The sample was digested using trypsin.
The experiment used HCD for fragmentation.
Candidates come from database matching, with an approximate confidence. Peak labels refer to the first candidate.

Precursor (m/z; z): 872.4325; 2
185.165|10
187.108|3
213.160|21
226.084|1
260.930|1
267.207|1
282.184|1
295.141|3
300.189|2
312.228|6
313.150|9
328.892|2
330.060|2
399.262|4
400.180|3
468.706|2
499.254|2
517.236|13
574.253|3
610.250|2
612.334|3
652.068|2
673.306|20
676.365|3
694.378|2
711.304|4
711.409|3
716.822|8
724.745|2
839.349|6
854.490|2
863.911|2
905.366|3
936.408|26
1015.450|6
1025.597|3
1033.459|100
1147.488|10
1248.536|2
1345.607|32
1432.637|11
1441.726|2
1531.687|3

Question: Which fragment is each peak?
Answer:
  610.250 y5
  711.304 y6 +T
  839.349 y8 +GA
  936.408 y9 +P
  468.706 y9++
  1033.459 y10 +P
  517.236 y10++
  1147.488 y11 +N
  574.253 y11++
  1248.536 y12 +T
  1345.607 y13 +P
  673.306 y13++
  1432.637 y14 +S
  716.822 y14++
  1531.687 y15 +V
  213.160 b2 +VL
  312.228 b3 +V
  399.262 b4 +S
  711.409 b7 +PTN
  1015.450 y10-H2O
  694.378 b7-NH3
  185.165 a2
  863.911 parent-NH3++
  187.108 int(VS)
  282.184 int(LVS-H2O)
  295.141 int(PTN-H2O)
  300.189 int(LVS)
  313.150 int(PTN)
  400.180 int(SPTN)

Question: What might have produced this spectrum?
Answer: VLVSPTNPPGATSSC(+57.02)Q(+0.98)K, probability 99%

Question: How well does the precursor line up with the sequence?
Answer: The error is -0.3 ppm, given a calculated m/z of 872.4327.

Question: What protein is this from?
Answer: General vesicular transport factor p115 (USO1, O60763), residues 289 to 305.